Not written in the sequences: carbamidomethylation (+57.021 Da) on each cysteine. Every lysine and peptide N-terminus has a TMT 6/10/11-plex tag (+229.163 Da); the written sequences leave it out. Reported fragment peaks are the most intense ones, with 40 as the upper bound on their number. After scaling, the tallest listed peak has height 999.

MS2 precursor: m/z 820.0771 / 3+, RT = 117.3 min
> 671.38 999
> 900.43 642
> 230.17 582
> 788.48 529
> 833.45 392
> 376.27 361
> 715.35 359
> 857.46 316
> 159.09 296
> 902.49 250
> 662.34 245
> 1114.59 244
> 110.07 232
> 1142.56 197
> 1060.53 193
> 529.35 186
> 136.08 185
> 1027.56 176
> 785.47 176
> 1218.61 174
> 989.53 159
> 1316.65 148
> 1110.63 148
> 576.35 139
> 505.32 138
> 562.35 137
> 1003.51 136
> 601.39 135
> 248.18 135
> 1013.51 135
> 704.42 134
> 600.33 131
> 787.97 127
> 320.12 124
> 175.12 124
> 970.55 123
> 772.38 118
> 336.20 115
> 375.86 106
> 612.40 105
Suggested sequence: NQQDGQLEDSSGLWPGAGTIR
How sure: very high, 99%
Calculated monoisotopic mass: 2457.2087 Da; Intensity explained: 50%; Backbone bonds with an ion: 12 of 20; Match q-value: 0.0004; Protein's organism: Felis catus; Order not fixed by the main ion series: N1-Q3, D9-S10, P15-I20
Identified fragments: 159.09 imm. W | 175.12 y1 | 230.17 cleaved tag | 336.20 y7++ | 600.33 b3 | 671.38 y7 | 715.35 b4 | 772.38 b5 | 857.46 y8 | 900.43 b6 | 970.55 y9 | 1013.51 b7 | 1027.56 y10 | 1114.59 y11 | 1142.56 b8 | 1316.65 y13

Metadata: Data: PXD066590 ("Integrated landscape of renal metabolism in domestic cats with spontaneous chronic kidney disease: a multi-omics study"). The sample was obtained from Felis catus. The sample: material: kidney cortex. Enzymatic digestion was performed using trypsin. Spectra were acquired on Orbitrap Fusion Lumos.